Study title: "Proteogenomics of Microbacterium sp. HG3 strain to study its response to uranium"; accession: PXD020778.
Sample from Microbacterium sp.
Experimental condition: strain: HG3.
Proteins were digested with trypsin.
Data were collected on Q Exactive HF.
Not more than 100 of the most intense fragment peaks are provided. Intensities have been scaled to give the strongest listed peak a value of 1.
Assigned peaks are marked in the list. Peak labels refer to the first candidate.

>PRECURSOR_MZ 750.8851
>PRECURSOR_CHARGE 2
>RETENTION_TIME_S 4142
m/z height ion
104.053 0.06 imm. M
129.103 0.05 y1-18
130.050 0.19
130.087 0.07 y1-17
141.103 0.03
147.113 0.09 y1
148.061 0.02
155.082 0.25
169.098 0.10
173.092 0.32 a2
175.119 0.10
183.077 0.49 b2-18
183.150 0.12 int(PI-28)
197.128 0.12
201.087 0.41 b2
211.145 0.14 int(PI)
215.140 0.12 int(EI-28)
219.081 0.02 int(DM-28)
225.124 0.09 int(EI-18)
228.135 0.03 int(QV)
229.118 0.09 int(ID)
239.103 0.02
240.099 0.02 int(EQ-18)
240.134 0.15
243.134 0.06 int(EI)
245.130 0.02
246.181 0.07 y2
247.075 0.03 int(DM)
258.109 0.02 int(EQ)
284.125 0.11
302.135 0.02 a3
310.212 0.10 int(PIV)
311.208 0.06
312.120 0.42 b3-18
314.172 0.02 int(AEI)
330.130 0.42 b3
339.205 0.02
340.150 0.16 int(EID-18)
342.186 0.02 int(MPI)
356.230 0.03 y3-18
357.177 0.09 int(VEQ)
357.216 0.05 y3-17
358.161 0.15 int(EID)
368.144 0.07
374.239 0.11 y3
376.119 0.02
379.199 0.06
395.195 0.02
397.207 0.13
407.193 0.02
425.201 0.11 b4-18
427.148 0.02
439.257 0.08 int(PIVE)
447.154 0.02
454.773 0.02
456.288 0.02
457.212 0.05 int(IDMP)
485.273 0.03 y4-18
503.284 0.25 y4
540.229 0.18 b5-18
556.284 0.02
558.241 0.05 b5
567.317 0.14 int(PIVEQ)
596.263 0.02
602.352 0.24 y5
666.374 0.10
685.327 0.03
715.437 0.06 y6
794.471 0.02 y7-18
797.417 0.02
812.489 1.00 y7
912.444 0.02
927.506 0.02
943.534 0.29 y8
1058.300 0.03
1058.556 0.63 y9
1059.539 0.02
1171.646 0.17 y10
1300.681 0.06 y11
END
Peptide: EAEIDMPIVEQVK - 99%
Modifications: none
Elemental formula: C65H109N15O23S
Calculated mass: 1499.7541 Da
Mass error: +1.0 ppm
Bonds covered: 11 of 12
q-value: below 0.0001